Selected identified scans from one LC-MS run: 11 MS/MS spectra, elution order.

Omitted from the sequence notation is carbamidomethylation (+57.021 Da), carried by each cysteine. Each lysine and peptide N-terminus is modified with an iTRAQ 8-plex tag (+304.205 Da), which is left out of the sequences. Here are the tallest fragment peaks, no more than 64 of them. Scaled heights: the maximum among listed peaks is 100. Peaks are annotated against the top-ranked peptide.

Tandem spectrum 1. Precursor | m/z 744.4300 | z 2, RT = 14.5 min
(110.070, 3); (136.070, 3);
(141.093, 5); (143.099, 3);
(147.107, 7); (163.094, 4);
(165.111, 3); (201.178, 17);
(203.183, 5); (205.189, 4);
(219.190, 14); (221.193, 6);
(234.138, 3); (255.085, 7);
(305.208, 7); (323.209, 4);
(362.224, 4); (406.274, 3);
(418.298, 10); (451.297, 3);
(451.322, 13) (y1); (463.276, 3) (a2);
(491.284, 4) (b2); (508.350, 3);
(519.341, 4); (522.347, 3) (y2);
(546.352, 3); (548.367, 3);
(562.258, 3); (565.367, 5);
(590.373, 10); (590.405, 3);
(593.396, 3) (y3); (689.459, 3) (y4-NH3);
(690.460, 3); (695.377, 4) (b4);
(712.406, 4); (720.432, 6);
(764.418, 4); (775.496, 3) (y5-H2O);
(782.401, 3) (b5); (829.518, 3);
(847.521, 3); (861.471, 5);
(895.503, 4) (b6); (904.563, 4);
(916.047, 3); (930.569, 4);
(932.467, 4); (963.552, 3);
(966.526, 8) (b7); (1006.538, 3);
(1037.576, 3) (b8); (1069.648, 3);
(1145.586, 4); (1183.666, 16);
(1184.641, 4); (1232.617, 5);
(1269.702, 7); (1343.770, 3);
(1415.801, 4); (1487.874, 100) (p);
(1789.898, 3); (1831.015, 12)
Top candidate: GEGFSLAAK
Confidence: 90%
Not ruled out: -

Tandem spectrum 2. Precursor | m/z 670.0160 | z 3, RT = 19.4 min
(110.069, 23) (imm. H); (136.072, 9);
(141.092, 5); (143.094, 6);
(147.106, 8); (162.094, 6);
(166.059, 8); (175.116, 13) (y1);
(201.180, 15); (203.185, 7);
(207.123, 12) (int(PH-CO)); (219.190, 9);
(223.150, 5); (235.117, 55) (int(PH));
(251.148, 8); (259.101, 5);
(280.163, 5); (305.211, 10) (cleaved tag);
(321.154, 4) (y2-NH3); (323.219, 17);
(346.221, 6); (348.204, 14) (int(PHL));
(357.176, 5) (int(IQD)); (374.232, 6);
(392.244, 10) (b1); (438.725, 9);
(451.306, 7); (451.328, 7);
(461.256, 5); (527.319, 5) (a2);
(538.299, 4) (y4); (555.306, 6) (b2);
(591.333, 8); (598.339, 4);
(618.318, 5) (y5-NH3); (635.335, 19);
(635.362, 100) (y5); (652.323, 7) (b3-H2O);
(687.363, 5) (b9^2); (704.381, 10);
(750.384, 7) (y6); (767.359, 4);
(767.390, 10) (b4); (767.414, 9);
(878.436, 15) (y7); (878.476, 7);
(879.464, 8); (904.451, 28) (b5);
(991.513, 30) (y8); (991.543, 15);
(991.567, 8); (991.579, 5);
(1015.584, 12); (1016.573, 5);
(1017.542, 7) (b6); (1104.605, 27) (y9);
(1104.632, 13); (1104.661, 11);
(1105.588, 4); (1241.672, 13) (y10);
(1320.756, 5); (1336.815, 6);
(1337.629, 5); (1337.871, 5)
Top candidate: SYDPHLIQDPTVYR
Confidence: 99%
Not ruled out: -
Source protein: Cyanate hydratase (CYN, A0A445C6Z5)

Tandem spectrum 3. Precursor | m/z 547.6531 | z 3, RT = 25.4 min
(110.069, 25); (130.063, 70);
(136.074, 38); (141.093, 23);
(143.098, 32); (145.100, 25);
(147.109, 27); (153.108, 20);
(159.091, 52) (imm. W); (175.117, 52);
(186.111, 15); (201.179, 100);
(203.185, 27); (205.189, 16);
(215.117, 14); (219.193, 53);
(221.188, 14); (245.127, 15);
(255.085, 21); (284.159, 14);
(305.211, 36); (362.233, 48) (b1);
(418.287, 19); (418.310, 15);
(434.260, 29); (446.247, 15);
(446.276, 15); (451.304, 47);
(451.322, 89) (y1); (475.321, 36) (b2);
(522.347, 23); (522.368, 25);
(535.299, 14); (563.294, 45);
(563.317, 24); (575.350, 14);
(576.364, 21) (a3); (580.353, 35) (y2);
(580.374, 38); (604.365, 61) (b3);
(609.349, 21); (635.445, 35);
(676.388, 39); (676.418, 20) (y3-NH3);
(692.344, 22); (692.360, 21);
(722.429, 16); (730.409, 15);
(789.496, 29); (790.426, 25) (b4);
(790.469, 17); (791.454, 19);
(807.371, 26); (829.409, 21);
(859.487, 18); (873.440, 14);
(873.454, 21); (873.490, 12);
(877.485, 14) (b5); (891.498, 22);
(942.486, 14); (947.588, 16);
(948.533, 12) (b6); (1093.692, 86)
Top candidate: GLEWSAIEK
Confidence: 99%
Not ruled out: -
Source protein: DUF7906 domain-containing protein (Ahy_A10g047717, A0A445B386)

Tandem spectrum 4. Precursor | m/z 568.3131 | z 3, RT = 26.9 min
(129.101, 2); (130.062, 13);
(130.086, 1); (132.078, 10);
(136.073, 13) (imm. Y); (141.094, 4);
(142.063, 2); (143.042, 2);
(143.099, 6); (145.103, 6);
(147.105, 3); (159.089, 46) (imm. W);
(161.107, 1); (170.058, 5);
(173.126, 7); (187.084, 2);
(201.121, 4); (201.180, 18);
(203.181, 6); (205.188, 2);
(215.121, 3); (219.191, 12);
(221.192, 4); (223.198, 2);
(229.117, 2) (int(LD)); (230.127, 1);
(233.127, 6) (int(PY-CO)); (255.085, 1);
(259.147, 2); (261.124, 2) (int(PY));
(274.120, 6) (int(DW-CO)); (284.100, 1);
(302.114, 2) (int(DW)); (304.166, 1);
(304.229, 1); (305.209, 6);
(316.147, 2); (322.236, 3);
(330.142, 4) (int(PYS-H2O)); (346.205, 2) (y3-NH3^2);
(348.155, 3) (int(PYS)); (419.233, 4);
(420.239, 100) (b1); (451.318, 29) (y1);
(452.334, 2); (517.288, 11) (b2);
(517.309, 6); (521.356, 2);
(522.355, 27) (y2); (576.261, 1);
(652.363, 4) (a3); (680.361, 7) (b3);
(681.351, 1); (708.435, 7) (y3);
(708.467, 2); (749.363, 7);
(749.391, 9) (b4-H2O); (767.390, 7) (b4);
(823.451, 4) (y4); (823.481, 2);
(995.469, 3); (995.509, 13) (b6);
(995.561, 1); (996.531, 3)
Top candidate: DPYSLDWAK
Confidence: 99%
Not ruled out: -
Source protein: Protein argonaute (Ahy_A07g031552, A0A445C479)

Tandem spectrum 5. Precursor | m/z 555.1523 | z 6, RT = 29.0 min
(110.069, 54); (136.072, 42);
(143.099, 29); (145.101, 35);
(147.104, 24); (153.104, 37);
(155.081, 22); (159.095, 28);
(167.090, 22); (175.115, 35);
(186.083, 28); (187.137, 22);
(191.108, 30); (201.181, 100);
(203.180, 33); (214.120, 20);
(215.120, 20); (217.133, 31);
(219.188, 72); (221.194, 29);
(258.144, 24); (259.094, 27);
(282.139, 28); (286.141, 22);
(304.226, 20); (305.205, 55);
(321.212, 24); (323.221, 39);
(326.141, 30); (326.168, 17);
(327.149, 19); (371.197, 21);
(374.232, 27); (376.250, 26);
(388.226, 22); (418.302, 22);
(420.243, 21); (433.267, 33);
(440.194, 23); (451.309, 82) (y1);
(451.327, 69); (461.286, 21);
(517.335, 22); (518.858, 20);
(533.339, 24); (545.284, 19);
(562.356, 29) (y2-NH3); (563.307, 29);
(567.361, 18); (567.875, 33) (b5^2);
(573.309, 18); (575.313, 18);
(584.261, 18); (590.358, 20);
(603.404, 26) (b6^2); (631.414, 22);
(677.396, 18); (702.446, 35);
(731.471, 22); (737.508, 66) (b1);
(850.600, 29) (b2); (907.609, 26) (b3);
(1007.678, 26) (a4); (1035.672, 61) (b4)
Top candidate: KIGQVAIGGPGGNPFLGQQMSTQK
Confidence: 90%
Not ruled out: -

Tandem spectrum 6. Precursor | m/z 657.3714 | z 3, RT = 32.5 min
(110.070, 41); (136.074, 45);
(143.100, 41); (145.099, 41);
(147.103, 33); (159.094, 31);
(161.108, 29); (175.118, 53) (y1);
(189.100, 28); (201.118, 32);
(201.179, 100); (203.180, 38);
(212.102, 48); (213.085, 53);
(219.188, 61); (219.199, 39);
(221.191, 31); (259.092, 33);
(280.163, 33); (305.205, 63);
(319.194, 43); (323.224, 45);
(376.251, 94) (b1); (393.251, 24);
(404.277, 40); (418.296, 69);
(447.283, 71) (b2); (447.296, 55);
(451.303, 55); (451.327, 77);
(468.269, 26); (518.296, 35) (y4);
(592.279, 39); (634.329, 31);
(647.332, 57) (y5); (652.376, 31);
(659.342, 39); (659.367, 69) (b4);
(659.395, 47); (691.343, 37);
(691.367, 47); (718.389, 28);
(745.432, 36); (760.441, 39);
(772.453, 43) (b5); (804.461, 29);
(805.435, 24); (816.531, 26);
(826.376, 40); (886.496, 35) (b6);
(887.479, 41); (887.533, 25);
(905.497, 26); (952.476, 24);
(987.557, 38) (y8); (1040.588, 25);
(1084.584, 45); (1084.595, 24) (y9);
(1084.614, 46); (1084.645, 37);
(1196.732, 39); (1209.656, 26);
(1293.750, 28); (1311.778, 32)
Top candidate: AAPDINPNLIEITER
Confidence: 99%
Not ruled out: -

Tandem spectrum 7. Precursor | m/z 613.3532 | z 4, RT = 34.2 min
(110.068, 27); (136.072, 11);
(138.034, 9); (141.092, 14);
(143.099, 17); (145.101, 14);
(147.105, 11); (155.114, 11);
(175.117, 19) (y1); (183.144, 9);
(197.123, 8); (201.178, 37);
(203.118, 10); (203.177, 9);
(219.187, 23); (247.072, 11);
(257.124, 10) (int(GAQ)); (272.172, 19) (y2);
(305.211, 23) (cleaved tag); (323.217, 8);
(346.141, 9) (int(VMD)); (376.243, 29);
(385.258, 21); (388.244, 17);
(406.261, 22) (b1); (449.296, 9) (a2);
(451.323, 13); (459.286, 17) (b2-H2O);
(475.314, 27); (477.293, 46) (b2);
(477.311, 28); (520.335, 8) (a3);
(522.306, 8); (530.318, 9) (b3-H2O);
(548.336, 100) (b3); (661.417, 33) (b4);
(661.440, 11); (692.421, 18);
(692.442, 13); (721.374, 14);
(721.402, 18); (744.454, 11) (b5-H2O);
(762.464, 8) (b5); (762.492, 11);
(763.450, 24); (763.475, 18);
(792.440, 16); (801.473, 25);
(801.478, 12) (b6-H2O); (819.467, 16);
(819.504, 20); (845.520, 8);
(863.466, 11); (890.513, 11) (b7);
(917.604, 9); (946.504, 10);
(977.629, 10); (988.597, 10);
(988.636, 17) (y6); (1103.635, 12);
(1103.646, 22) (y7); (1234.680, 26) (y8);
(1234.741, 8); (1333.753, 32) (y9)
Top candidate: TAALTGAQVVMDAVNKPR
Confidence: 99%
Not ruled out: -
Source protein: Inositol-1-monophosphatase (Ahy_B03g066265, A0A445A3U1)

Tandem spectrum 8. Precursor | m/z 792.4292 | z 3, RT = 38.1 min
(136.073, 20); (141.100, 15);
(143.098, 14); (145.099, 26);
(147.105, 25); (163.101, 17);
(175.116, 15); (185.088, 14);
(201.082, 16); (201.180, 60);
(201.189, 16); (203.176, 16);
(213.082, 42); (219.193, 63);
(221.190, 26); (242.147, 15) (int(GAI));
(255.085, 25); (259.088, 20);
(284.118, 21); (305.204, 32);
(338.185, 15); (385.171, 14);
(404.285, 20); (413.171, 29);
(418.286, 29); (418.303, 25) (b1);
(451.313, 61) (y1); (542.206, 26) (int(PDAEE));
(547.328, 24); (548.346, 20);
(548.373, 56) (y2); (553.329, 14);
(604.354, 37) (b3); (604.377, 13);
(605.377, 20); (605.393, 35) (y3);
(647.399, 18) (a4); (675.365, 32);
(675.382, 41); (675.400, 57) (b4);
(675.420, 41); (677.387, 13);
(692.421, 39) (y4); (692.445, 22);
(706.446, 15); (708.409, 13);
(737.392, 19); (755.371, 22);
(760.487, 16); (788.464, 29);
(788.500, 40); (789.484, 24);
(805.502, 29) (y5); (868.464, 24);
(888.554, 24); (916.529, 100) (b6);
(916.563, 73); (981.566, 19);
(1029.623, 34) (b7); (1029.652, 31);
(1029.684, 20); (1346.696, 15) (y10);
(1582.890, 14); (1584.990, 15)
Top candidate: LEGAIQIPDAEELSGPK
Confidence: 99%
Not ruled out: -
Source protein: DUF5110 domain-containing protein (Ahy_Scaffold1g107315, A0A444WVB5)

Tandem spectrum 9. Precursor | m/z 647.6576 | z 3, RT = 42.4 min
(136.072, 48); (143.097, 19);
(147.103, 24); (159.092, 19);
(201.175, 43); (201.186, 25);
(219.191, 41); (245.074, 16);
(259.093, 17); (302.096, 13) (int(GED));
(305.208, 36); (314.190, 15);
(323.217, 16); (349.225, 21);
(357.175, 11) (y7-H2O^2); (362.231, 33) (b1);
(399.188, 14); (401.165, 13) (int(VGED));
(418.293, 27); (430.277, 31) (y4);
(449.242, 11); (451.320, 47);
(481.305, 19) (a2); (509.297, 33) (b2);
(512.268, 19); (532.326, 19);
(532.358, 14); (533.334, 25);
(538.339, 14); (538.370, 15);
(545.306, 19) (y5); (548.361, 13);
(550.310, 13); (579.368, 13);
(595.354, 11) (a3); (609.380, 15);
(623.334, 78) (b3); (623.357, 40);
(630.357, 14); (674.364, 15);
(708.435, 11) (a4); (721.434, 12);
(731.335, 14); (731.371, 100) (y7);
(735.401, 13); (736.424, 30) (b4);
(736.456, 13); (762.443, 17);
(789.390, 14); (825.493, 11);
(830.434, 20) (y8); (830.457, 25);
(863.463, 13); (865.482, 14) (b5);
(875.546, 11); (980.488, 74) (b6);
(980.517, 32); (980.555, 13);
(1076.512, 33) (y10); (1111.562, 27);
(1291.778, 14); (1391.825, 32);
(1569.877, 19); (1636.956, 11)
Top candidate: GFNIEDMVGEDVVGR
Confidence: 99%
Not ruled out: -

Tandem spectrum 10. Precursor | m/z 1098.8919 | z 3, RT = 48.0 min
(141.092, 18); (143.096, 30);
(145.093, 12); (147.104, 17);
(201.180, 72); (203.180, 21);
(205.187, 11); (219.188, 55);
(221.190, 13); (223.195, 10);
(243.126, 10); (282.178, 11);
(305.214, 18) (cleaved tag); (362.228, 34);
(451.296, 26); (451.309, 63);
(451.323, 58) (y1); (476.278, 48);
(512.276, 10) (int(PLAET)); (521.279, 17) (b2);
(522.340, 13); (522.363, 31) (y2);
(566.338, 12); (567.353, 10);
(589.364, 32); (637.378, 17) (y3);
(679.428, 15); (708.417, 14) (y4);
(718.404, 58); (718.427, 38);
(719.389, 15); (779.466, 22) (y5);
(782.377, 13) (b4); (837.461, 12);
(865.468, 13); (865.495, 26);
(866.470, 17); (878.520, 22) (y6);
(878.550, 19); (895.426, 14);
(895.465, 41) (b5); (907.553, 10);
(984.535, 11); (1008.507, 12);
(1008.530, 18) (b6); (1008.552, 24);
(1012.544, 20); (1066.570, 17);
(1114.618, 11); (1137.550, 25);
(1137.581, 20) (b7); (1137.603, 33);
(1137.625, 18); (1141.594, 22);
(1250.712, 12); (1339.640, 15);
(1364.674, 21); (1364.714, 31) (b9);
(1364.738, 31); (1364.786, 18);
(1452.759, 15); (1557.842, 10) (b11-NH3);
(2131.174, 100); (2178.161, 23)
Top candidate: TDCTLLEINPLAETADNQLVAADAK
Confidence: 99%
Not ruled out: -
Probable second peptide in the scan: GNLEFFEM(+15.99)DLLDK (2+, m/z 1098.05): b2 476.278, b3 589.364, y3 679.428, b4 718.404, b6 1012.544, b7 1141.594

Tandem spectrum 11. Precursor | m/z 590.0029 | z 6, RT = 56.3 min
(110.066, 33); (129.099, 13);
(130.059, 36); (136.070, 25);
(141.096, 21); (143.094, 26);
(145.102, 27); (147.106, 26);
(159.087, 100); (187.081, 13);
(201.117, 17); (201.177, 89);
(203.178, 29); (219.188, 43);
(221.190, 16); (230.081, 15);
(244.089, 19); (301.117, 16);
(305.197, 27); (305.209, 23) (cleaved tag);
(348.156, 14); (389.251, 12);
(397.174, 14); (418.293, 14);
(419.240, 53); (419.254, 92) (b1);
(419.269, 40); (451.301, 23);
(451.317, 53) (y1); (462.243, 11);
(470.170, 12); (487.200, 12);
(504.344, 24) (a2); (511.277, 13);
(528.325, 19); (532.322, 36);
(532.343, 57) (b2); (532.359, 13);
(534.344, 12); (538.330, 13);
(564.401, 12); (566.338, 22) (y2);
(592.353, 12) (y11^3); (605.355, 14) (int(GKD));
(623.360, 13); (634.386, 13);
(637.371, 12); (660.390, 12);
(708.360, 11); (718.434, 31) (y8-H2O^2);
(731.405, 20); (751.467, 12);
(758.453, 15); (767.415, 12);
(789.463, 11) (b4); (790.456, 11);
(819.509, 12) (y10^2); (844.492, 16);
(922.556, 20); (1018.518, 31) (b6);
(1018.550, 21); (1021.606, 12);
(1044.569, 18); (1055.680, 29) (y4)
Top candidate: NIWANDLAGSLSTLHALEGIVGKDK
Confidence: 90%
Not ruled out: -
Source protein: 5-methyltetrahydropteroyltriglutamate--homocysteine S-methyltransferase (Ahy_A06g029153, A0A445CSG3)

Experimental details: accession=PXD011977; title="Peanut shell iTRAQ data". Sample origin: Arachis hypogaea. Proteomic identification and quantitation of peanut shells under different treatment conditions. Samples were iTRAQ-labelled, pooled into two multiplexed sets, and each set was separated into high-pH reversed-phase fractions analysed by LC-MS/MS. Sample conditions: run type: fraction series; material: shell; extract: high-pH reversed-phase peptide fraction; itraq channels: mixed treatment conditions. Digestion: trypsin. Instrument used: TripleTOF 5600.